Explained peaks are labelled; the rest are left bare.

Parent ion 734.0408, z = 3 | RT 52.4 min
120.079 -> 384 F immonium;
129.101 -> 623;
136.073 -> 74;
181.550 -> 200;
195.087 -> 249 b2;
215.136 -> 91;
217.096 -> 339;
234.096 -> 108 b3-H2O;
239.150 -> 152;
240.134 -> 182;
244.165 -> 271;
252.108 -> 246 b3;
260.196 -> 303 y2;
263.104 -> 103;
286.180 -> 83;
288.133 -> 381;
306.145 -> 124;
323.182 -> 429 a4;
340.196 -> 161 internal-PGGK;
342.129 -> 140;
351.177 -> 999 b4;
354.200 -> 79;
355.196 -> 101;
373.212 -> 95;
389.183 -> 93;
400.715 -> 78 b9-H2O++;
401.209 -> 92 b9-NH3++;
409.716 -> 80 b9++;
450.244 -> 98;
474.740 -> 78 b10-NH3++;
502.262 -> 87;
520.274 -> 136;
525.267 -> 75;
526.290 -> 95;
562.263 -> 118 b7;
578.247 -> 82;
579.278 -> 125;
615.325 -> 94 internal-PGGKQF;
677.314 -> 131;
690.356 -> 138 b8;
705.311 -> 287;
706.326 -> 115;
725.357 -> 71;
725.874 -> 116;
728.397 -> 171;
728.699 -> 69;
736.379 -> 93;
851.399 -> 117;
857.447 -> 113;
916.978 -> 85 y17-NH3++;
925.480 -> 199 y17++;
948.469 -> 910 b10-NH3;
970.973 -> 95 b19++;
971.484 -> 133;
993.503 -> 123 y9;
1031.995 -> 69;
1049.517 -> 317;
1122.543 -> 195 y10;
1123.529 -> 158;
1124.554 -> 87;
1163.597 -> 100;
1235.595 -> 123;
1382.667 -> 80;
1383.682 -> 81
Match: HGGVPGGKQFIENGSEFAQKL (0.90)
Molecular formula: C98H150N28O30 | Calculated mass: 2199.1073 Da | Cleavages seen: 9 of 20 | Species: Homo sapiens | Measured neutral mass: 2199.101 Da | Residues the ladder does not order: H1-G2, P5-G7, F10-I11, N13-Q19, K20-L21

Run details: The material is from Homo sapiens. Data were acquired on peptides that had not been treated with a protease. Fragmentation by HCD; spectra measured on Orbitrap Eclipse.